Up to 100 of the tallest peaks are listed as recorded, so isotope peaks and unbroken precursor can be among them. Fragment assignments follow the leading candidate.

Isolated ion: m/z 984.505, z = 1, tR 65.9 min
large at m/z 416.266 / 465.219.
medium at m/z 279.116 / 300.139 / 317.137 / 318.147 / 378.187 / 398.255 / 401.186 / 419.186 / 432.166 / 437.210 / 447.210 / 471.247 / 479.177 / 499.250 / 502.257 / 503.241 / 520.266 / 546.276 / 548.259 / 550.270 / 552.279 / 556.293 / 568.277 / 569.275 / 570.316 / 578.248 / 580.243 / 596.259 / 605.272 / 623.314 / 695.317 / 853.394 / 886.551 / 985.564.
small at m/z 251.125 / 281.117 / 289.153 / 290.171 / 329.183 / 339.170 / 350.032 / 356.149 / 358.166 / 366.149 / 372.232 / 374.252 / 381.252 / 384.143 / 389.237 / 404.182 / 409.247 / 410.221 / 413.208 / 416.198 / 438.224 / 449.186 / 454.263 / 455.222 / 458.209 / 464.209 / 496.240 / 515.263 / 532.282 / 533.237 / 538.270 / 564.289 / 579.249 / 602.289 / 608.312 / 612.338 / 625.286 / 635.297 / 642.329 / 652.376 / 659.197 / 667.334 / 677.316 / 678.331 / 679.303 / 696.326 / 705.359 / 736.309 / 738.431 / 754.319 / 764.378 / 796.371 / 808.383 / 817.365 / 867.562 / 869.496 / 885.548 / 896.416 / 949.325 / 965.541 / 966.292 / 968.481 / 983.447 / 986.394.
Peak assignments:
  251.125 a2
  279.116 b2
  290.171 y3
  300.139 int. MVS-H2O
  318.147 int. MVS
  378.187 b3
  389.237 y4
  447.210 b4-H2O
  449.186 int. MVSM
  465.219 b4
  502.257 y5-H2O
  520.266 y5
  578.248 b5-H2O
  579.249 b5-H2O iso1
  596.259 b5
  667.334 a6
  677.316 b6-H2O
  695.317 b6
  696.326 b6 iso1
  796.371 b7
  853.394 b8
Candidate sequences:
* FMVSMVTGL | 99%
Formula: C44H73N9O12S2
Measured neutral mass: 983.498 Da
Residues the ladder does not order: F1-M2

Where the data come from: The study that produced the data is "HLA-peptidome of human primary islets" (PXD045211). Sample origin: Homo sapiens. Islets lysed by bead beating in IGEPAL buffer; HLA-I complexes immunoprecipitated with W6/32 beads, peptides acid-eluted, 5 kDa filtered, C18 cleaned; nanoElute Aurora C18 60 min gradient on timsTOF SCP, DDA-PASEF. Sample conditions: material: pancreatic islets; clinical group: non-diabetic donor; treatment: none (untreated); extract: HLA class I-bound peptides (W6/32 immunoprecipitation). Sample preparation did not include digestion with a protease. Tandem mass spectra were obtained on timsTOF SCP.